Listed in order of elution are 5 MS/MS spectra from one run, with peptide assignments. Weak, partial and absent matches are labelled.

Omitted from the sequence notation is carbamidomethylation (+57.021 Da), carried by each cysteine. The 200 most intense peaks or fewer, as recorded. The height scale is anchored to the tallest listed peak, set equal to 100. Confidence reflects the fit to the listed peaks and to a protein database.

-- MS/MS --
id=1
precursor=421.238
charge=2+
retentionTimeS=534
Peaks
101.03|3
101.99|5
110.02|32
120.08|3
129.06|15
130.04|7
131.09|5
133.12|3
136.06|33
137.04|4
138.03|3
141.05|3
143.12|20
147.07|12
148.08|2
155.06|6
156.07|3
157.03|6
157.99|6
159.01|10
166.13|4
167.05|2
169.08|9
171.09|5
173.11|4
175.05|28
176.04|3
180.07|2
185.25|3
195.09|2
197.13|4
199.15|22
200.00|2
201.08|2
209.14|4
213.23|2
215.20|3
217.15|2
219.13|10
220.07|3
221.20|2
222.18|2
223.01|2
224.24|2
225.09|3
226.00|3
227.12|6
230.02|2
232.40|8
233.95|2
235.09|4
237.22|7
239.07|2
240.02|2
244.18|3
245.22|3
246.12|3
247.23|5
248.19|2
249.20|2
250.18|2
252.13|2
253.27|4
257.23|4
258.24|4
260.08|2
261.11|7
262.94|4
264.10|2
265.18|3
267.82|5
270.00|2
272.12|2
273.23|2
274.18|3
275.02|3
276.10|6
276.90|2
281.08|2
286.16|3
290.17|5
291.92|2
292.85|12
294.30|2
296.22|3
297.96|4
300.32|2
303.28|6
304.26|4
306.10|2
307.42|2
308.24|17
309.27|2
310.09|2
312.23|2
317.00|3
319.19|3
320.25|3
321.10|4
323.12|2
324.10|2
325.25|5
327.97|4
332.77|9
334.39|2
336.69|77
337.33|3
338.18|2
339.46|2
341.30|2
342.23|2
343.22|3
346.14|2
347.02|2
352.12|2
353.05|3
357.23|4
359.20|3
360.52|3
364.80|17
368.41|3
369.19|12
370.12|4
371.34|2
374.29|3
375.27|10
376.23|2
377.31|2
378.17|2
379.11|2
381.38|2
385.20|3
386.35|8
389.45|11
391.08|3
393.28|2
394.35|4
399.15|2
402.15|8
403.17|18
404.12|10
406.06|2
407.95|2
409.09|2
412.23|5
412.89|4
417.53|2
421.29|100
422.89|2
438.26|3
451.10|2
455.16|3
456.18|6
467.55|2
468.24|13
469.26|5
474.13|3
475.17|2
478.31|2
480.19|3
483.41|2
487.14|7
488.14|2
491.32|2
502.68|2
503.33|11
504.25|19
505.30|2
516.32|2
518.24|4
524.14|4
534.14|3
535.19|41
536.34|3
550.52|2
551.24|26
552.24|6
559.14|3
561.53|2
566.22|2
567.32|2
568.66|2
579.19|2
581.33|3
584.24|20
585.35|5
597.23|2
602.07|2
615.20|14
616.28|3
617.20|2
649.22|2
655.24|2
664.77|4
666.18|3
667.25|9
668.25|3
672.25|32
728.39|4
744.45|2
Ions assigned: 110.02: imm. H | 175.05: y1 | 199.15: a2 | 308.24: y5^2+ | 364.80: y6^2+ | 369.19: y3 | 370.12: y3 M+1 | 468.24: y4 | 469.26: y4 M+1 | 615.20: y5 | 616.28: y5 M+1 | 667.25: b6 | 668.25: b6 M+1
Sequences that fit:
#1 LLM(ox)VHGR	99%
Modifications: oxidation on M3
Theoretical neutral mass: 840.4640 Da
Cleavages seen: 5 of 6

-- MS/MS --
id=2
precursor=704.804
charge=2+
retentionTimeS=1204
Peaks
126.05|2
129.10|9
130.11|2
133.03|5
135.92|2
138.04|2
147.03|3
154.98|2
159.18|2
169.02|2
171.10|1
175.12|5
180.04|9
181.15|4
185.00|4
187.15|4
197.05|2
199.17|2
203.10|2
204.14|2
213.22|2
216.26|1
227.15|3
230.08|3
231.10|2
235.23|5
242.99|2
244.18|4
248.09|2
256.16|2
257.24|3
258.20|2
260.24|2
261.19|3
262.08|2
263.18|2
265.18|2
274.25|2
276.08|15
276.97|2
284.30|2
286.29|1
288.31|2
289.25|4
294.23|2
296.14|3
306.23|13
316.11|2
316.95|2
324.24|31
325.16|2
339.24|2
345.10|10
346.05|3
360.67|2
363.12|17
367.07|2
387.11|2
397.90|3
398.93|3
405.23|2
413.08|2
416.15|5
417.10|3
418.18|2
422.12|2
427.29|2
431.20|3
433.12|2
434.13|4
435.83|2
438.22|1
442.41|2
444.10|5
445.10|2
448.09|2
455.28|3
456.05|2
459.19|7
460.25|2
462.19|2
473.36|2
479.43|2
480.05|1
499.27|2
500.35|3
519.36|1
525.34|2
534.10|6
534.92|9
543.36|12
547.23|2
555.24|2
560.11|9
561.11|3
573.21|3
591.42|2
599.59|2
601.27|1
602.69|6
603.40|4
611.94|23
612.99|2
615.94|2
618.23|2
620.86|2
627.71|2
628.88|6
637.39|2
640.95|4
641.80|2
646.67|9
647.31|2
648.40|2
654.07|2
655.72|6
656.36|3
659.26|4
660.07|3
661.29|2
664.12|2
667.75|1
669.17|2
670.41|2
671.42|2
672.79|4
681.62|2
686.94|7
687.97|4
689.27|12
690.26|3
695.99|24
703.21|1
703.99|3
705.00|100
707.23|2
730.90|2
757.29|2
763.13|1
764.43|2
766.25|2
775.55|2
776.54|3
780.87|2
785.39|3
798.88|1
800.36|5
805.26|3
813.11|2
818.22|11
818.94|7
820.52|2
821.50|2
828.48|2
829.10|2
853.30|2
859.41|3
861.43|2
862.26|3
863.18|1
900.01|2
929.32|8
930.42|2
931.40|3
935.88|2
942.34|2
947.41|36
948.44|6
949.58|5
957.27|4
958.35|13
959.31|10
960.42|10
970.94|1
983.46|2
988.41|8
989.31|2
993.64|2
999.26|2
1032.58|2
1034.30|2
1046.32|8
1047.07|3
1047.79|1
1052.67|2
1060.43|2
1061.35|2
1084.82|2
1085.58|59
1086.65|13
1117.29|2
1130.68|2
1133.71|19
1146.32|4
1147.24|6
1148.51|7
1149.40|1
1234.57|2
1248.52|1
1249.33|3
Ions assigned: 133.03: a1 | 175.12: y1 | 276.08: b2 | 345.10: b3-H2O or y6^2+ | 363.12: b3 | 444.10: b4-H2O | 445.10: b4-H2O M+1 | 459.19: y4 | 460.25: y4 M+1 | 462.19: b4 | 543.36: y5-NH3 | 560.11: y5 | 561.11: y5 M+1 | 573.21: b5-H2O | 689.27: y6 | 690.26: y6 M+1 | 695.99: prec-H2O^2+ | 818.22: y7 | 929.32: y8-H2O | 930.42: y8-H2O M+1 | 947.41: y8 | 948.44: y8 M+1 | 1046.32: y9 | 1133.71: y10 | 1248.52: y11
Sequences that fit:
#1 CDSVEEETGINR	99%
Modifications: only the fixed ones
Theoretical neutral mass: 1407.5936 Da
Cleavages seen: 9 of 11

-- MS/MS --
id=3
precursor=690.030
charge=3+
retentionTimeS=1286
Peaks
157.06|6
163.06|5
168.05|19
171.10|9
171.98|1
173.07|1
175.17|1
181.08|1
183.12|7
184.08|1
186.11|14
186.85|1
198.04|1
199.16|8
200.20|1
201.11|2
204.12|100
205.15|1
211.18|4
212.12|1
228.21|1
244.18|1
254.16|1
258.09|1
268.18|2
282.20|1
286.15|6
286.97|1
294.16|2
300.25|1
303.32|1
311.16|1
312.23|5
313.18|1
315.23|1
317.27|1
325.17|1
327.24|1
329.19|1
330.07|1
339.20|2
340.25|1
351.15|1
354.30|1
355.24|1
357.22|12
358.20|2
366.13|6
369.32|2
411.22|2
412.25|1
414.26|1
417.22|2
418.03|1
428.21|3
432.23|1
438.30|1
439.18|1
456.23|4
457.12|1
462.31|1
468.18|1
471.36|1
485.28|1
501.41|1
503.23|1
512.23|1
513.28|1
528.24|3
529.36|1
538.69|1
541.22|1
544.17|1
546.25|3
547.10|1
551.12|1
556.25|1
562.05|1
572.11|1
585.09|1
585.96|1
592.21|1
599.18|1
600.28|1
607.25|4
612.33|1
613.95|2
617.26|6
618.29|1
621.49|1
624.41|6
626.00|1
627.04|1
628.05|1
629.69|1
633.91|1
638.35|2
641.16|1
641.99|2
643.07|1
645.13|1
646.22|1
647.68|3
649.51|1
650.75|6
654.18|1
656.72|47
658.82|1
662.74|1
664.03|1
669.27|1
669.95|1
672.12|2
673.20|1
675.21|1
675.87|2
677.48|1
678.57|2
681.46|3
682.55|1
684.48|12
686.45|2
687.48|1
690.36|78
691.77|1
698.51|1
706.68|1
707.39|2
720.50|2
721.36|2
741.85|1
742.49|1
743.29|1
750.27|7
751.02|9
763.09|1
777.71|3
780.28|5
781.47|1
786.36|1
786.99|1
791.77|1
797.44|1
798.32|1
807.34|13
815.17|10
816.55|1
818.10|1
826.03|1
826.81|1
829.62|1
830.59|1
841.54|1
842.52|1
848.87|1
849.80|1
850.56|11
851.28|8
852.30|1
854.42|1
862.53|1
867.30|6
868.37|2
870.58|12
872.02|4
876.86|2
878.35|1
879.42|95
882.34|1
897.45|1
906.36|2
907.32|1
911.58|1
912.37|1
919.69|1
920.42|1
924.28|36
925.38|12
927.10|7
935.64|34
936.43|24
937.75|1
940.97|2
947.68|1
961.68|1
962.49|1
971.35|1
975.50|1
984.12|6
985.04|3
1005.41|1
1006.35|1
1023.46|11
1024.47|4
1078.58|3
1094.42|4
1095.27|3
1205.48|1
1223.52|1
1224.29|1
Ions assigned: 171.10: a2 | 199.16: b2 | 294.16: b3-H2O | 312.23: b3 | 369.32: b4 | 456.23: b5 | 457.12: b5 M+1 | 656.72: y18^3+ | 807.34: y14^2+ | 850.56: y15^2+ | 879.42: y16^2+ | 935.64: y17^2+ | 984.12: y18^2+
Sequences that fit:
#1 TPLGSISAENQRPREDAVK	99%
Modifications: none
Theoretical neutral mass: 2067.0709 Da
Cleavages seen: 5 of 18

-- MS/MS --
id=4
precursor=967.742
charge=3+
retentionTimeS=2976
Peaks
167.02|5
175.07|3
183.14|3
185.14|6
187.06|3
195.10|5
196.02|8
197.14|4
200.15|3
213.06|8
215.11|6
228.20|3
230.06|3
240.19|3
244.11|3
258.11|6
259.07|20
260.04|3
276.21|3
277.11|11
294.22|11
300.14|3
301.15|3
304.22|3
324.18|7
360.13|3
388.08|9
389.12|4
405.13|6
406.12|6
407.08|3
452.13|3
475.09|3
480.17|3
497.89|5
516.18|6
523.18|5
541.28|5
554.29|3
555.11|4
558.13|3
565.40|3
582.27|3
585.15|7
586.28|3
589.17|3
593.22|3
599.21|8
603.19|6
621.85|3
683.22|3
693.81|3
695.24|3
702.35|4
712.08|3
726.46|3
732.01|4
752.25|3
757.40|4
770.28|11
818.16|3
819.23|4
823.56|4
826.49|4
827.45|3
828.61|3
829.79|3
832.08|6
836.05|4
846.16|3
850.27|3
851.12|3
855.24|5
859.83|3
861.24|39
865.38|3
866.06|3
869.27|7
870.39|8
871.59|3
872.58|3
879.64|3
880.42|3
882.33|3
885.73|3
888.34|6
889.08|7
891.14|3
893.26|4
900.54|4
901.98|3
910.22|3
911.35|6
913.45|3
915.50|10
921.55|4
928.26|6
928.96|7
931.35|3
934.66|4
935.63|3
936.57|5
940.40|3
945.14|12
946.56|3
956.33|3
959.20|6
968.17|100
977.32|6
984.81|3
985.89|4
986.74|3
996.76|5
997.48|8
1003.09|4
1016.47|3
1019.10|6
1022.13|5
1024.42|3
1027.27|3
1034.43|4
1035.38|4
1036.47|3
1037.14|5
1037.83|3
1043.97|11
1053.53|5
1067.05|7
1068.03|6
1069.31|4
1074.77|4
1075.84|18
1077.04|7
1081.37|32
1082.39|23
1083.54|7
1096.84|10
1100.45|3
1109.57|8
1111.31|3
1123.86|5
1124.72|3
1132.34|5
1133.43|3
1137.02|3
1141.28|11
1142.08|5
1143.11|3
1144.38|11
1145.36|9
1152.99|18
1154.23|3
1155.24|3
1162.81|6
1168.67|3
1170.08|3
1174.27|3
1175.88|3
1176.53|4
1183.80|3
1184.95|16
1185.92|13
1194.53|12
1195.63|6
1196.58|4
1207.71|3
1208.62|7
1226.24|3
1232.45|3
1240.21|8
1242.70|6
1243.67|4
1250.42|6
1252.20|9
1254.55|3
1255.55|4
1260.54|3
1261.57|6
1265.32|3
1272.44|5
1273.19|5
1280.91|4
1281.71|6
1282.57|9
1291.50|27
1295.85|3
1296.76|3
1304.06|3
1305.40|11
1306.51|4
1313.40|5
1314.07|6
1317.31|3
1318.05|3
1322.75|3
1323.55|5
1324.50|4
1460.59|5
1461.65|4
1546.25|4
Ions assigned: 175.07: y1 | 259.07: b2-H2O or y2-NH3 | 276.21: y2 | 277.11: b2 | 388.08: b3-H2O | 554.29: y4 | 603.19: b5-H2O | 683.22: y5 | 770.28: y6 | 869.27: y7 | 888.34: y15^2+ | 945.14: y16^2+ | 1075.84: y18^2+ | 1081.37: y9 | 1082.39: y9 M+1 | 1141.28: y19^2+ | 1184.95: y20^2+ | 1194.53: y10 | 1195.63: y10 M+1 | 1323.55: y11 | 1324.50: y11 M+1 | 1460.59: y12 | 1461.65: y12 M+1
Sequences that fit:
#1 EM(ox)EQSMNM(ox)LNSNHELPDVSEFMTR	70%
#2 EM(ox)EQSM(ox)NMLNSNHELPDVSEFMTR	30%
The doubt is over which residue is modified.

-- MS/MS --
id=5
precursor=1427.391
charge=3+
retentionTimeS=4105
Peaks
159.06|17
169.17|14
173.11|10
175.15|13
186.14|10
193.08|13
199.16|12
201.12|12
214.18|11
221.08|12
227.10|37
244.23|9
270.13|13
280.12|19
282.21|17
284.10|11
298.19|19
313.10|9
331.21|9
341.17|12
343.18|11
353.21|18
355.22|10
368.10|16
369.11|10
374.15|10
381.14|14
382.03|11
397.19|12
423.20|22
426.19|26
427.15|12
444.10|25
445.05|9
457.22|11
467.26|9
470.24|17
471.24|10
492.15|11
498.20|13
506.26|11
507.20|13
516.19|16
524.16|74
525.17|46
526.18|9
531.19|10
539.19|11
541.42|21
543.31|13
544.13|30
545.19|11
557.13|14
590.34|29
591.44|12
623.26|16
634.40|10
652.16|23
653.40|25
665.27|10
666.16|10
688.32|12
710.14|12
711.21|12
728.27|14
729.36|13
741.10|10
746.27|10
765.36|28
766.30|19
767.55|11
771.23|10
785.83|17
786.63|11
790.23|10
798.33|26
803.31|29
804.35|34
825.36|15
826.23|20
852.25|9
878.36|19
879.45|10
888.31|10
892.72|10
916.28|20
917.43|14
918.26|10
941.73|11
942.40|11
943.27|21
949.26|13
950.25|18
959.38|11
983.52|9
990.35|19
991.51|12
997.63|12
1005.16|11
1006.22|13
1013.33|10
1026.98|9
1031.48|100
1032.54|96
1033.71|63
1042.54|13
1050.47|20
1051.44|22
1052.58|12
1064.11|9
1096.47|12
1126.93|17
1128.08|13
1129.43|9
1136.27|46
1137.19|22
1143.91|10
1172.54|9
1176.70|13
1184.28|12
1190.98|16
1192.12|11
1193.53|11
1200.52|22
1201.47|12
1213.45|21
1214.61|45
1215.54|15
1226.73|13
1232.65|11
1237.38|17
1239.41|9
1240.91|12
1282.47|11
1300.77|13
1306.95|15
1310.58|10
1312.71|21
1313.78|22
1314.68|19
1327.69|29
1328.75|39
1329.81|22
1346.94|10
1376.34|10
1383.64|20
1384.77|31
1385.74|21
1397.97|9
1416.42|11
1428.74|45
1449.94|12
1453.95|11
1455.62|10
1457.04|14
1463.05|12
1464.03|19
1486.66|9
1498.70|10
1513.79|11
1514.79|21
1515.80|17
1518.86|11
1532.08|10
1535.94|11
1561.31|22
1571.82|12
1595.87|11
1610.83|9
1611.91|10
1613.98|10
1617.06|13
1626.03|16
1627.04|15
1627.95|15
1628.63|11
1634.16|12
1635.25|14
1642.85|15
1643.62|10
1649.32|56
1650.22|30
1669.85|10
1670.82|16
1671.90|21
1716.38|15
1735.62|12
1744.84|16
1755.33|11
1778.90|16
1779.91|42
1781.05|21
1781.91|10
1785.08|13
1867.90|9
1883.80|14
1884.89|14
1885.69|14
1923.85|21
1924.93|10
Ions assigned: 159.06: imm. W | 175.15: y1 | 341.17: b3 | 427.15: y3 | 470.24: b4 | 524.16: y4 | 652.16: y5 | 688.32: b6 | 765.36: y6 | 785.83: b14^2+ | 803.31: b7 | 878.36: y7 | 879.45: y7 M+1 | 1031.48: b9 | 1050.47: y9 | 1136.27: b20^2+ | 1310.58: b12-NH3 | 1312.71: y11 | 1313.78: y11 M+1 | 1327.69: b12 | 1383.64: y12 | 1610.83: y14 | 1611.91: y14 M+1 | 1669.85: b15 | 1778.90: y16
Sequences that fit:
#1 RALEAFDLDPAQWGVNVQPYSGSPANLAVYTALLQPHDR	99%
Modifications: none
Theoretical neutral mass: 4279.1451 Da
Cleavages seen: 20 of 38

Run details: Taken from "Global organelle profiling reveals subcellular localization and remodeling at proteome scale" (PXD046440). The study's record names Homo sapiens and Human coronavirus OC43. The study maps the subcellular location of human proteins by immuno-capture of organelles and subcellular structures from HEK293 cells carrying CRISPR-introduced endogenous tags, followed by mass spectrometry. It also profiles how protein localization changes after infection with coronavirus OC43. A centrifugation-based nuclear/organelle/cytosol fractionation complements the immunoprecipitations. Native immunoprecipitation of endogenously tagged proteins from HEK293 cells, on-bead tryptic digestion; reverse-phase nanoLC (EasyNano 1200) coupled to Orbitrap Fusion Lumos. Sample details: strain: HEK293; material: cells. Proteins were proteolysed with trypsin. Instrument: Orbitrap Fusion Lumos; fragmentation: HCD. Fragments were measured at unit resolution, so match them within 0.5 m/z.